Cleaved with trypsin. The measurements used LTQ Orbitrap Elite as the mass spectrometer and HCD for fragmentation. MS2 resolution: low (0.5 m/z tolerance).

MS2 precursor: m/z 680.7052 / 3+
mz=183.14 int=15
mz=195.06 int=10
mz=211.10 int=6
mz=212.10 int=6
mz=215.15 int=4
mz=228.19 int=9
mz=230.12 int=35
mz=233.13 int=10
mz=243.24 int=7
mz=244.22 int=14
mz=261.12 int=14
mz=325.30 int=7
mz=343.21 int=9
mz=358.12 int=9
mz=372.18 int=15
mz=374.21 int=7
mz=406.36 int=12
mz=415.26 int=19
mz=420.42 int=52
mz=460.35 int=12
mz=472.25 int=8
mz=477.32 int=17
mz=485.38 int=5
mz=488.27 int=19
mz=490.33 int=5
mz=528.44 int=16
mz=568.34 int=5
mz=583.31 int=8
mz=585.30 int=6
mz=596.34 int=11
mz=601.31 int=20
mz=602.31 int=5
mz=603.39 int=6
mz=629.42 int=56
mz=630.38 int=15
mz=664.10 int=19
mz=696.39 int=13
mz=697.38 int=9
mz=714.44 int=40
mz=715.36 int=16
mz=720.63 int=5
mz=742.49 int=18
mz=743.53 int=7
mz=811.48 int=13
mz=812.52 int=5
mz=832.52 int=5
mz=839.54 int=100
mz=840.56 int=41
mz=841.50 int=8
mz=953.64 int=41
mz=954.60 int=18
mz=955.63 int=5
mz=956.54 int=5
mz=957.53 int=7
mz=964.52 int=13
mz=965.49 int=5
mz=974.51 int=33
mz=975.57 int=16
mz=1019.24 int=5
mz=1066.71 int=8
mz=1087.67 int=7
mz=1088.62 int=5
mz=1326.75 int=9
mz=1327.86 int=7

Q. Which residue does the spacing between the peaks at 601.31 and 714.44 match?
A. Measured gap 113.13 versus residue mass 113.08: a match to leucine or isoleucine (L/I).

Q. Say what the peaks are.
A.
244.22  y2 +PK
358.12  y3 +N
415.26  y4 +G
528.44  y5 +L
629.42  y6 +T
742.49  y7 +I
839.54  y8 +P
420.42  y8²⁺
953.64  y9 +N
477.32  y9²⁺
1066.71  y10 +I
1326.75  y12 +PY
664.10  y12²⁺
720.63  y13²⁺ +L
230.12  b2 +TQ
343.21  b3 +I
472.25  b4 +E
601.31  b5 +E
714.44  b6 +L
811.48  b7 +P
406.36  b7²⁺
974.51  b8 +Y
1087.67  b9 +I
325.30  b3-H2O
583.31  b5-H2O
696.39  b6-H2O
957.53  b8-NH3
602.31  b5+i
630.38  y6+i
715.36  b6+i
743.53  y7+i
812.52  b7+i
840.56  y8+i
954.60  y9+i
975.57  b8+i
1088.62  b9+i
1327.86  y12+i

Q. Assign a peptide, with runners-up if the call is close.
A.
* TQIEELPYINPITLGNPK - 0.99

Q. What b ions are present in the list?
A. b2, b3, b4, b5, b6, b7, b8 and b9.

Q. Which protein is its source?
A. Aminotransferase class-III (Ccel_3259, B8I0Z2, Ruminiclostridium cellulolyticum), residues 61 to 78.

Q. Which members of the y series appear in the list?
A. y2, y3, y4, y5, y6, y7, y8, y9, y10, y12 and y13.

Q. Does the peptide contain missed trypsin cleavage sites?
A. No missed cleavages.